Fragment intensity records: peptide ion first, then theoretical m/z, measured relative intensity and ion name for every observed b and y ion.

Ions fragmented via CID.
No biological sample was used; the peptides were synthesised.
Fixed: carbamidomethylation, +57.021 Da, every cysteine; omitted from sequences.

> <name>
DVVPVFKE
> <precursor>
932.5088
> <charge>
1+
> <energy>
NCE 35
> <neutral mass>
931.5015
# MZ, Abund, Annotation
276.155, 10, y2
314.171, 1, b3
411.224, 4, b4
423.224, 15, y3
510.292, 3, b5
619.345, 100, y5
657.361, 12, b6
718.413, 9, y6
785.456, 2, b7
817.482, 7, y7
END

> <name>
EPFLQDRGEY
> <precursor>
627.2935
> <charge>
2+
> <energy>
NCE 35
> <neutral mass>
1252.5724
# MZ, Abund, Annotation
182.081, 22, y1
311.124, 2, y2
368.145, 5, y3
440.712, 60, y7²⁺
487.255, 5, b4
514.246, 47, y8²⁺
524.246, 18, y4
536.757, 13, b9²⁺
562.772, 4, y9²⁺
639.273, 100, y5
767.332, 80, y6
880.416, 31, y7
1027.484, 5, y8
1072.506, 4, b9
END

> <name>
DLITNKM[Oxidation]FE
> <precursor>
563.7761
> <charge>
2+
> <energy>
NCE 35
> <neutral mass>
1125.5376
# MZ, Abund, Annotation
229.118, 34, b2
295.129, 16, y2
342.202, 23, b3
343.198, 3, b6²⁺
393.179, 1, y6²⁺
442.164, 4, y3
443.250, 13, b4
449.721, 53, y7²⁺
490.250, 17, b8²⁺
506.263, 2, y8²⁺
570.259, 9, y4
684.302, 29, y5
685.388, 13, b6
785.350, 100, y6
832.423, 25, b7
898.434, 29, y7
979.492, 30, b8
END

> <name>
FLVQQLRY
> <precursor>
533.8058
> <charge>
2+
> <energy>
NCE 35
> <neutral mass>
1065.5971
# MZ, Abund, Annotation
182.081, 5, y1
261.160, 64, b2
338.182, 33, y2
354.195, 2, y5²⁺
360.228, 18, b3
403.730, 31, y6²⁺
443.269, 96, b7²⁺
451.266, 27, y3
460.272, 5, y7²⁺
488.287, 10, b4
579.325, 42, y4
616.345, 11, b5
707.383, 78, y5
729.429, 13, b6
806.452, 100, y6
885.531, 14, b7
919.536, 3, y7
END

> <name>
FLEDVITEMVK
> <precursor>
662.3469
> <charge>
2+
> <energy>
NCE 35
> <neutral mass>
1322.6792
# MZ, Abund, Annotation
246.181, 2, y2
261.160, 25, b2
377.222, 8, y3
390.202, 8, b3
505.229, 12, b4
506.264, 19, y4
532.271, 1, y9²⁺
588.813, 3, y10²⁺
604.298, 36, b5
607.312, 40, y5
717.382, 18, b6
720.396, 68, y6
818.429, 9, b7
819.464, 16, y7
934.491, 38, y8
947.472, 6, b8
1063.534, 100, y9
1078.513, 7, b9
1176.618, 2, y10
1177.581, 15, b10
END

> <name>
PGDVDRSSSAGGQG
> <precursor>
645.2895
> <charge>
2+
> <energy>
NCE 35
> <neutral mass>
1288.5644
# MZ, Abund, Annotation
261.119, 3, y3
270.108, 10, b3
318.141, 4, y4
369.177, 7, b4
389.178, 5, y5
403.691, 1, y9²⁺
451.204, 2, b9²⁺
476.210, 3, y6
484.204, 19, b5
486.723, 5, b10²⁺
510.739, 1, y11²⁺
543.744, 5, b12²⁺
563.242, 1, y7
568.252, 3, y12²⁺
596.763, 9, y13²⁺
607.773, 100, b13²⁺
640.305, 6, b6
727.337, 4, b7
806.375, 19, y9
814.369, 14, b8
901.401, 13, b9
921.402, 9, y10
972.438, 25, b10
1020.470, 7, y11
1029.460, 8, b11
1086.481, 13, b12
1192.519, 3, y13
END

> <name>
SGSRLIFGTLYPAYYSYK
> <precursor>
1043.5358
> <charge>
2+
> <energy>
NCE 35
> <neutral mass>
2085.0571
# MZ, Abund, Annotation
310.176, 1, y2
388.194, 1, b4
397.208, 9, y3
501.278, 3, b5
516.795, 8, b10²⁺
560.271, 11, y4
598.327, 1, b11²⁺
614.362, 9, b6
646.854, 2, b12²⁺
663.324, 2, y11²⁺
682.372, 3, b13²⁺
723.335, 12, y5
761.430, 8, b7
763.904, 3, b14²⁺
793.401, 2, y13²⁺
794.372, 14, y6
818.452, 4, b8
845.435, 2, b15²⁺
849.943, 3, y14²⁺
891.425, 66, y7
919.500, 7, b9
927.993, 2, y15²⁺
970.483, 5, b17²⁺
971.509, 4, y16²⁺
1000.020, 8, y17²⁺
1032.584, 17, b10
1054.488, 8, y8
1167.572, 18, y9
1195.647, 100, b11
1268.620, 4, y10
1292.700, 4, b12
1325.641, 6, y11
1363.737, 15, b13
1472.710, 11, y12
1526.800, 24, b14
1585.794, 2, y13
1689.864, 14, b15
1698.878, 2, y14
1776.896, 7, b16
1939.959, 4, b17
END

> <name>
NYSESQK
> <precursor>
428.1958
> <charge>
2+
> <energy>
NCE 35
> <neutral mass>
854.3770
# MZ, Abund, Annotation
147.113, 1, y1
278.114, 33, b2
362.203, 4, y3
365.146, 2, b3
371.174, 7, y6²⁺
491.246, 7, y4
578.278, 100, y5
709.279, 1, b6
741.341, 3, y6
END

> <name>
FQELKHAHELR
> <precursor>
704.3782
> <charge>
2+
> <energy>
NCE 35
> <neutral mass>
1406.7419
# MZ, Abund, Annotation
276.134, 23, b2
288.203, 10, y2
381.704, 3, y6²⁺
405.177, 21, b3
417.246, 5, y3
502.293, 12, y8²⁺
518.261, 17, b4
554.305, 22, y4
560.780, 1, b9²⁺
566.815, 12, y9²⁺
617.322, 4, b10²⁺
625.342, 36, y5
630.844, 3, y10²⁺
646.356, 6, b5
762.401, 100, y6
854.452, 12, b7
890.495, 26, y7
991.511, 7, b8
1003.580, 12, y8
1120.553, 11, b9
1132.622, 13, y9
1233.637, 8, b10
END

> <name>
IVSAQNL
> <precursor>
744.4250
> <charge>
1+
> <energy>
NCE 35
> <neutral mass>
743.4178
# MZ, Abund, Annotation
246.145, 4, y2
300.192, 6, b3
371.229, 9, b4
374.203, 34, y3
445.241, 17, y4
499.287, 100, b5
532.273, 92, y5
613.330, 94, b6
631.341, 14, y6
END

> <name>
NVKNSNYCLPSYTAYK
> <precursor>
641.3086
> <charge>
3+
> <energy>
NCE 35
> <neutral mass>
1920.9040
# MZ, Abund, Annotation
214.119, 2, b2
310.176, 1, y2
342.214, 2, b3
410.701, 6, b7²⁺
415.208, 53, y7²⁺
471.750, 10, y8²⁺
482.261, 9, y4
490.716, 14, b8²⁺
547.258, 55, b9²⁺
551.766, 7, y9²⁺
595.785, 2, b10²⁺
633.297, 7, y10²⁺
657.331, 4, b6
720.832, 1, b12²⁺
732.356, 4, y6
733.835, 2, y12²⁺
806.875, 2, b14²⁺
820.395, 5, b7
829.409, 100, y7
854.904, 21, y14²⁺
888.406, 3, b15²⁺
942.493, 15, y8
980.425, 7, b8
1093.510, 17, b9
1102.524, 6, y9
END

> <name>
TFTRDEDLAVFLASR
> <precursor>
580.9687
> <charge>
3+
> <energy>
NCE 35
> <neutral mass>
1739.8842
# MZ, Abund, Annotation
175.119, 7, y1
249.123, 7, b2
262.151, 33, y2
297.174, 16, y5²⁺
311.153, 5, b5²⁺
333.188, 63, y3
346.708, 16, y6²⁺
375.674, 2, b6²⁺
382.227, 7, y7²⁺
433.188, 5, b7²⁺
438.769, 5, y8²⁺
446.272, 58, y4
489.730, 28, b8²⁺
496.282, 9, y9²⁺
506.272, 7, b4
525.249, 53, b9²⁺
560.803, 44, y10²⁺
574.783, 14, b10²⁺
593.341, 100, y5
618.317, 2, y11²⁺
621.299, 5, b5
648.317, 60, b11²⁺
692.409, 35, y6
696.367, 16, y12²⁺
704.859, 84, b12²⁺
740.378, 63, b13²⁺
746.891, 7, y13²⁺
750.342, 21, b6
763.446, 14, y7
783.894, 21, b14²⁺
820.426, 5, y14²⁺
865.369, 5, b7
876.530, 2, y8
978.453, 5, b8
1049.490, 26, b9
1148.558, 5, b10
END

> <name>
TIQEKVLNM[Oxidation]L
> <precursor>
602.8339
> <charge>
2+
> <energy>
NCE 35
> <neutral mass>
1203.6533
# MZ, Abund, Annotation
215.139, 12, b2
279.137, 14, y2
343.198, 11, b3
393.180, 74, y3
431.739, 2, y7²⁺
463.769, 5, b8²⁺
472.240, 44, b4
495.768, 97, y8²⁺
506.264, 25, y4
537.287, 94, b9²⁺
552.310, 3, y9²⁺
699.404, 24, b6
733.428, 13, y6
812.488, 100, b7
862.470, 20, y7
926.531, 16, b8
990.529, 44, y8
1073.566, 4, b9
END

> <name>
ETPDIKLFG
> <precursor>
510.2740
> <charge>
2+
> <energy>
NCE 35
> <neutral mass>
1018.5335
# MZ, Abund, Annotation
223.108, 5, y2
231.098, 7, b2
336.192, 1, y3
395.229, 100, y7²⁺
464.287, 60, y4
472.758, 4, b8²⁺
556.261, 1, b5
577.371, 3, y5
692.398, 2, y6
789.451, 24, y7
END